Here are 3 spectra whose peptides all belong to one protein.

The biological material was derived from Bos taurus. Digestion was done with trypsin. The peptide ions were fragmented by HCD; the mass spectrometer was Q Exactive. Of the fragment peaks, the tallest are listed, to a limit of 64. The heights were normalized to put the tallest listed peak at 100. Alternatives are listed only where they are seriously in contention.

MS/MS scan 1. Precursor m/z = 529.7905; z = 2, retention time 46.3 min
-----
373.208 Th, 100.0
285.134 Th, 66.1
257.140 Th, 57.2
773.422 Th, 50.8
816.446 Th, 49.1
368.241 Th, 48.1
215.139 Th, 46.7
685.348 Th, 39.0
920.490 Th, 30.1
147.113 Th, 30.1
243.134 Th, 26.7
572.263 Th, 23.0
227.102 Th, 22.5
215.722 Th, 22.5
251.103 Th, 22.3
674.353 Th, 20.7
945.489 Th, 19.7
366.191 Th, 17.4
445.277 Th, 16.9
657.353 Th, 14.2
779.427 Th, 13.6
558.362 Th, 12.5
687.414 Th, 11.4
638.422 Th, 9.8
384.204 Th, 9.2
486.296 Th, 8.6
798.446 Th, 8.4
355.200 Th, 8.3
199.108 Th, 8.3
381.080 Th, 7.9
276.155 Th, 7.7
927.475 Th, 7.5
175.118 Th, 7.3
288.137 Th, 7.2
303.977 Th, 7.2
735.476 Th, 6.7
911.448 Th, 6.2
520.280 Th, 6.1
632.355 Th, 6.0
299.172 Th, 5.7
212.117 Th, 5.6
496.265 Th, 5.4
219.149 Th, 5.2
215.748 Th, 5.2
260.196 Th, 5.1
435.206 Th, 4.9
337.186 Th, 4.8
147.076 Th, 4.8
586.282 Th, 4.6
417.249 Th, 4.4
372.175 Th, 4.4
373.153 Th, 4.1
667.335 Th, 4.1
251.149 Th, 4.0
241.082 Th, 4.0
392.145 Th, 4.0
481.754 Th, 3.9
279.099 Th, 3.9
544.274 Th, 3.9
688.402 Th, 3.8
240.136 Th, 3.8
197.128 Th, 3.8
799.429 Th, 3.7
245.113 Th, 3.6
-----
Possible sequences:
  LEEELGQLK, 0.99
Identified fragments:
-----
373.208 Th, 100.0 ?
285.134 Th, 66.1 ?
257.140 Th, 57.2 ?
773.422 Th, 50.8 ?
816.446 Th, 49.1 y7
368.241 Th, 48.1 ?
215.139 Th, 46.7 a2
685.348 Th, 39.0 ?
920.490 Th, 30.1 ?
147.113 Th, 30.1 y1
243.134 Th, 26.7 b2
572.263 Th, 23.0 ?
227.102 Th, 22.5 ?
215.722 Th, 22.5 ?
251.103 Th, 22.3 ?
674.353 Th, 20.7 ?
945.489 Th, 19.7 y8
366.191 Th, 17.4 ?
445.277 Th, 16.9 y4
657.353 Th, 14.2 ?
779.427 Th, 13.6 ?
558.362 Th, 12.5 y5
687.414 Th, 11.4 ?
638.422 Th, 9.8 ?
384.204 Th, 9.2 ?
486.296 Th, 8.6 ?
798.446 Th, 8.4 ?
355.200 Th, 8.3 ?
199.108 Th, 8.3 ?
381.080 Th, 7.9 ?
276.155 Th, 7.7 ?
927.475 Th, 7.5 y8-H2O
175.118 Th, 7.3 ?
288.137 Th, 7.2 ?
303.977 Th, 7.2 ?
735.476 Th, 6.7 ?
911.448 Th, 6.2 ?
520.280 Th, 6.1 ?
632.355 Th, 6.0 ?
299.172 Th, 5.7 internal LGQ
212.117 Th, 5.6 ?
496.265 Th, 5.4 ?
219.149 Th, 5.2 ?
215.748 Th, 5.2 ?
260.196 Th, 5.1 y2
435.206 Th, 4.9 ?
337.186 Th, 4.8 ?
147.076 Th, 4.8 ?
586.282 Th, 4.6 ?
417.249 Th, 4.4 ?
372.175 Th, 4.4 b3
373.153 Th, 4.1 ?
667.335 Th, 4.1 ?
251.149 Th, 4.0 ?
241.082 Th, 4.0 ?
392.145 Th, 4.0 ?
481.754 Th, 3.9 ?
279.099 Th, 3.9 ?
544.274 Th, 3.9 ?
688.402 Th, 3.8 ?
240.136 Th, 3.8 ?
197.128 Th, 3.8 ?
799.429 Th, 3.7 ?
245.113 Th, 3.6 ?
-----
Probable co-eluting peptide: HFVGMLPEK [z=2] - 276.16: y2, 285.13: b2, 373.21: y3, 384.20: b3, 486.30: y4, 572.26: b5, 674.35: y6, 685.35: b6, 773.42: y7, 911.45: b8, 920.49: y8

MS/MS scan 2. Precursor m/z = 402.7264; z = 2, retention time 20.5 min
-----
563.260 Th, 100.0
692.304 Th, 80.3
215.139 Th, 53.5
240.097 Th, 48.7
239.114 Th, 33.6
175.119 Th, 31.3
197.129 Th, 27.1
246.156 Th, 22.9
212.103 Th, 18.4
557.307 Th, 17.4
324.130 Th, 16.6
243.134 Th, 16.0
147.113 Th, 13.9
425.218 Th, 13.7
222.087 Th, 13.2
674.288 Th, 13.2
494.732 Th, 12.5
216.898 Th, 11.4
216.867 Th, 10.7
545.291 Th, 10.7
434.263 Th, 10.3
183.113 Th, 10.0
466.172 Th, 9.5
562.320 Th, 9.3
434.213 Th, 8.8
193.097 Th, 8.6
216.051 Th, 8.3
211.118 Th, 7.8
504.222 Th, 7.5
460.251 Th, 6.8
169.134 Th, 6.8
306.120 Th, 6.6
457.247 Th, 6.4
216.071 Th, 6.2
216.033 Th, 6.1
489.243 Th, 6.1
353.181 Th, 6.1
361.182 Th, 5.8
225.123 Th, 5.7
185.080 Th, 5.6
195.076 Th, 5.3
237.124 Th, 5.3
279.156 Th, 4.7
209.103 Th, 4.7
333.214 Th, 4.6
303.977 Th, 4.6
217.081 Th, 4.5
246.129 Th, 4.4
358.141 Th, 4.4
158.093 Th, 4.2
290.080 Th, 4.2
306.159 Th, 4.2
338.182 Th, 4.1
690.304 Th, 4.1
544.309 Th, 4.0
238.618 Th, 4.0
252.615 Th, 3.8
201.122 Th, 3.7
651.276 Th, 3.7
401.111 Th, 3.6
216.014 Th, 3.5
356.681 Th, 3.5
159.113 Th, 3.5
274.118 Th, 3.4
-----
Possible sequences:
  EIQTSVK, 0.95
Identified fragments:
-----
563.260 Th, 100.0 ?
692.304 Th, 80.3 ?
215.139 Th, 53.5 a2
240.097 Th, 48.7 ?
239.114 Th, 33.6 ?
175.119 Th, 31.3 ?
197.129 Th, 27.1 ?
246.156 Th, 22.9 ?
212.103 Th, 18.4 ?
557.307 Th, 17.4 ?
324.130 Th, 16.6 ?
243.134 Th, 16.0 b2
147.113 Th, 13.9 y1
425.218 Th, 13.7 ?
222.087 Th, 13.2 ?
674.288 Th, 13.2 ?
494.732 Th, 12.5 ?
216.898 Th, 11.4 ?
216.867 Th, 10.7 ?
545.291 Th, 10.7 y5-NH3
434.263 Th, 10.3 y4
183.113 Th, 10.0 ?
466.172 Th, 9.5 ?
562.320 Th, 9.3 y5
434.213 Th, 8.8 ?
193.097 Th, 8.6 ?
216.051 Th, 8.3 ?
211.118 Th, 7.8 ?
504.222 Th, 7.5 ?
460.251 Th, 6.8 ?
169.134 Th, 6.8 ?
306.120 Th, 6.6 ?
457.247 Th, 6.4 ?
216.071 Th, 6.2 ?
216.033 Th, 6.1 ?
489.243 Th, 6.1 ?
353.181 Th, 6.1 b3-H2O
361.182 Th, 5.8 ?
225.123 Th, 5.7 b2-H2O
185.080 Th, 5.6 ?
195.076 Th, 5.3 ?
237.124 Th, 5.3 ?
279.156 Th, 4.7 ?
209.103 Th, 4.7 ?
333.214 Th, 4.6 y3
303.977 Th, 4.6 ?
217.081 Th, 4.5 ?
246.129 Th, 4.4 ?
358.141 Th, 4.4 ?
158.093 Th, 4.2 ?
290.080 Th, 4.2 ?
306.159 Th, 4.2 ?
338.182 Th, 4.1 ?
690.304 Th, 4.1 ?
544.309 Th, 4.0 y5-H2O
238.618 Th, 4.0 ?
252.615 Th, 3.8 ?
201.122 Th, 3.7 ?
651.276 Th, 3.7 ?
401.111 Th, 3.6 ?
216.014 Th, 3.5 ?
356.681 Th, 3.5 ?
159.113 Th, 3.5 ?
274.118 Th, 3.4 ?
-----

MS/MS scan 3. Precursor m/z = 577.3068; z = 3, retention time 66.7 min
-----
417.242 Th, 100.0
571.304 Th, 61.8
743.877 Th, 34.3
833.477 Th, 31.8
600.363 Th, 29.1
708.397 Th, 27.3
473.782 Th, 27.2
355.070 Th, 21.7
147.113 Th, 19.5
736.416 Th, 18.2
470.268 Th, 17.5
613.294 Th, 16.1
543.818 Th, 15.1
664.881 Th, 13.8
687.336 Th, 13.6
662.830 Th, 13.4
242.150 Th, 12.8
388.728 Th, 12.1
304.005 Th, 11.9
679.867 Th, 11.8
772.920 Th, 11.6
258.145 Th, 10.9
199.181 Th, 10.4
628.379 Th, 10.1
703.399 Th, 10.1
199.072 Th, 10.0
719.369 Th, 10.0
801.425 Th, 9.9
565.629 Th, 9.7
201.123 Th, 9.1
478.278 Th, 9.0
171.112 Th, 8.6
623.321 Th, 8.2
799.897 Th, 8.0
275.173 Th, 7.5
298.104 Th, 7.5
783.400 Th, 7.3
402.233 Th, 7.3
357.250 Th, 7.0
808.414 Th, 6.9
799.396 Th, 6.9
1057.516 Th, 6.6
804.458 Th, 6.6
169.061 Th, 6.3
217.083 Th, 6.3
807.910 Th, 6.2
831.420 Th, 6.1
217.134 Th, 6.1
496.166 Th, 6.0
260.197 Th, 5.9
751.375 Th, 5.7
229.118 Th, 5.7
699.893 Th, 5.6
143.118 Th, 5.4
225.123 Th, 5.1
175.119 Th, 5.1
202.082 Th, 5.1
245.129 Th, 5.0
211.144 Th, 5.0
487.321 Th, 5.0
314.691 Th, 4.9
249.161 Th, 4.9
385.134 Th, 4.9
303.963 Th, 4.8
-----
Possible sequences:
  QGESEINRISEVLQK, 0.99
Identified fragments:
-----
417.242 Th, 100.0 ?
571.304 Th, 61.8 precursor-H2O+++
743.877 Th, 34.3 ?
833.477 Th, 31.8 ?
600.363 Th, 29.1 y10++
708.397 Th, 27.3 y12++
473.782 Th, 27.2 ?
355.070 Th, 21.7 ?
147.113 Th, 19.5 y1
736.416 Th, 18.2 ?
470.268 Th, 17.5 ?
613.294 Th, 16.1 b11-H2O++
543.818 Th, 15.1 y9++
664.881 Th, 13.8 y11++
687.336 Th, 13.6 ?
662.830 Th, 13.4 b12-H2O++
242.150 Th, 12.8 ?
388.728 Th, 12.1 ?
304.005 Th, 11.9 ?
679.867 Th, 11.8 ?
772.920 Th, 11.6 y13++
258.145 Th, 10.9 y2-NH3
199.181 Th, 10.4 ?
628.379 Th, 10.1 ?
703.399 Th, 10.1 y6
199.072 Th, 10.0 ?
719.369 Th, 10.0 b13-H2O++
801.425 Th, 9.9 y14++
565.629 Th, 9.7 ?
201.123 Th, 9.1 ?
478.278 Th, 9.0 y8-NH3++
171.112 Th, 8.6 ?
623.321 Th, 8.2 ?
799.897 Th, 8.0 ?
275.173 Th, 7.5 y2
298.104 Th, 7.5 b3-NH3
783.400 Th, 7.3 b14-H2O++
402.233 Th, 7.3 ?
357.250 Th, 7.0 ?
808.414 Th, 6.9 ?
799.396 Th, 6.9 ?
1057.516 Th, 6.6 ?
804.458 Th, 6.6 ?
169.061 Th, 6.3 b2-NH3
217.083 Th, 6.3 ?
807.910 Th, 6.2 ?
831.420 Th, 6.1 ?
217.134 Th, 6.1 ?
496.166 Th, 6.0 ?
260.197 Th, 5.9 ?
751.375 Th, 5.7 ?
229.118 Th, 5.7 ?
699.893 Th, 5.6 y12-NH3++
143.118 Th, 5.4 ?
225.123 Th, 5.1 ?
175.119 Th, 5.1 ?
202.082 Th, 5.1 ?
245.129 Th, 5.0 ?
211.144 Th, 5.0 ?
487.321 Th, 5.0 y4
314.691 Th, 4.9 ?
249.161 Th, 4.9 ?
385.134 Th, 4.9 b4-NH3
303.963 Th, 4.8 ?
-----

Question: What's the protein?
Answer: Cytoskeleton associated protein 4 (CKAP4, F1ME65).

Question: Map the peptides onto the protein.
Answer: QGESEINRISEVLQK (182-196), EIQTSVK (285-291), LEEELGQLK (363-371).

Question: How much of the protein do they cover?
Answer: 31/589 residues (5%).